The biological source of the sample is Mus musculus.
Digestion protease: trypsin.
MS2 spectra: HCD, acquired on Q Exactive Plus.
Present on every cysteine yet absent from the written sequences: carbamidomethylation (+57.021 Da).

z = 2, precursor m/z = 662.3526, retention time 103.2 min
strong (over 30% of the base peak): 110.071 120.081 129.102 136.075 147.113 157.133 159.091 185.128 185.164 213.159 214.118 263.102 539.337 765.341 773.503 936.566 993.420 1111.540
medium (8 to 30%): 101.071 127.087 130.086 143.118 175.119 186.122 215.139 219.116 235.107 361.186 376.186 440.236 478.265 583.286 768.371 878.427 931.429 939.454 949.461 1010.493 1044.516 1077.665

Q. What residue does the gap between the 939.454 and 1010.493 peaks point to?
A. The gap comes to 71.039. The residue that fits is alanine (A), residue mass 71.037.

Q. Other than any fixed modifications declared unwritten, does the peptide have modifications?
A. None to report.

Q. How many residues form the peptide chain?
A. The peptide is 11 residues long.

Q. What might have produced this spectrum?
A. VLTAENLSWYK
Est. probability: 0.99

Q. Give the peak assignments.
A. 129.102 -> y1-H2O; 130.086 -> y1-NH3; 136.075 -> imm(Y); 147.113 -> y1; 159.091 -> imm(W); 185.164 -> a2; 213.159 -> b2; 583.286 -> y4; 939.454 -> y7; 1010.493 -> y8; 1111.540 -> y9

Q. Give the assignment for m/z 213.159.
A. The signal at m/z 213.159 corresponds to b2, namely the first 2 residues (VL), charge 1+.

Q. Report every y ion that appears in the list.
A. y1, y4, y7, y8 and y9.

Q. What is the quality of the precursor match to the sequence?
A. A theoretical m/z of 662.3508 puts the error at +2.7 ppm.

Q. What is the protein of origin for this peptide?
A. Dynamin-1 (Dnm1, P39053), residues 544 to 554.